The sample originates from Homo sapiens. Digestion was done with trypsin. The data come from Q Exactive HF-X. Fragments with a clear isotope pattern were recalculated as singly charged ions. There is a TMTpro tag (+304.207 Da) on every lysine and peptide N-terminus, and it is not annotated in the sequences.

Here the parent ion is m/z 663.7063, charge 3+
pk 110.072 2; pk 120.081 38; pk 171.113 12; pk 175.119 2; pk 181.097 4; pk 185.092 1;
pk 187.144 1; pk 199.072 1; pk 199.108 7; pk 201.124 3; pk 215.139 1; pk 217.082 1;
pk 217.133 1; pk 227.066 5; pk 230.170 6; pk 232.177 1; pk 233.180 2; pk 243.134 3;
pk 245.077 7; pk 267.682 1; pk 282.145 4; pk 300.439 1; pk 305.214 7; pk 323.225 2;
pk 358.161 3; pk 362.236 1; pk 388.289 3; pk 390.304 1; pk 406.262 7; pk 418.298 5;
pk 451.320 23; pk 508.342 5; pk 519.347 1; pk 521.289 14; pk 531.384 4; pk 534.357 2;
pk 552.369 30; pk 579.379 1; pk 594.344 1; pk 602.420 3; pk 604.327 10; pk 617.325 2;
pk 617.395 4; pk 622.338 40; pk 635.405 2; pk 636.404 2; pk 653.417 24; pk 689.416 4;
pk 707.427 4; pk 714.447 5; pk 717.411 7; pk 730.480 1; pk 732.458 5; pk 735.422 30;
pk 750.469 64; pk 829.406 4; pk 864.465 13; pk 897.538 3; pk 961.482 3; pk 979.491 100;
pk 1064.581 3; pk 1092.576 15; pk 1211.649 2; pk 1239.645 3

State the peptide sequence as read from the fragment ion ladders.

The neutral mass of the precursor (m/z 663.7063, 3+) is 1988.097 Da.

y ladder, read from the C-terminal end, beginning with water plus a proton (19.018):
y1 451.320: +432.302 = K(+304.21)
y2 552.369: +101.049 = T
y3 653.417: +101.048 = T
y4 750.469: +97.052 = P
y5 897.538: +147.069 = F
From the end of the y ladder to the whole peptide (MH+): 1091.57 = a gap of unknown composition

b ions in order from the N-terminus, measured from a proton (1.007):
b1 406.262: +405.255 = T with the terminal +304.21
b2 521.289: +115.027 = D
b3 622.338: +101.049 = T
b4 735.422: +113.084 = L/I
b5 864.465: +129.043 = E
b6 979.491: +115.026 = D
b7 1092.576: +113.085 = L/I
b8 1239.645: +147.069 = F

Result: TDTLEDLFPTTK, 1988.096 Da (calculated). Caveat: nothing in these steps tells L from I.

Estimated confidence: very strong, 99%
Identified fragments: {"120.081": "imm F", "171.113": "internal-PT-28", "181.097": "internal-PT-18", "187.144": "internal-TL-28", "199.072": "internal-DT-18", "199.108": "internal-PT", "215.139": "internal-TL", "217.082": "internal-DT", "227.066": "internal-ED-18", "243.134": "internal-LE", "245.077": "internal-ED", "267.682": "y2-18^2", "305.214": "intact tag", "358.161": "internal-LED", "406.262": "b1", "451.320": "y1", "521.289": "b2", "534.357": "y2-18", "552.369": "y2", "594.344": "a3", "604.327": "b3-18", "622.338": "b3", "635.405": "y3-18", "653.417": "y3", "707.427": "a4", "717.411": "b4-18", "732.458": "y4-18", "735.422": "b4", "750.469": "y4", "864.465": "b5", "897.538": "y5", "961.482": "b6-18", "979.491": "b6", "1064.581": "a7", "1092.576": "b7", "1211.649": "a8", "1239.645": "b8"}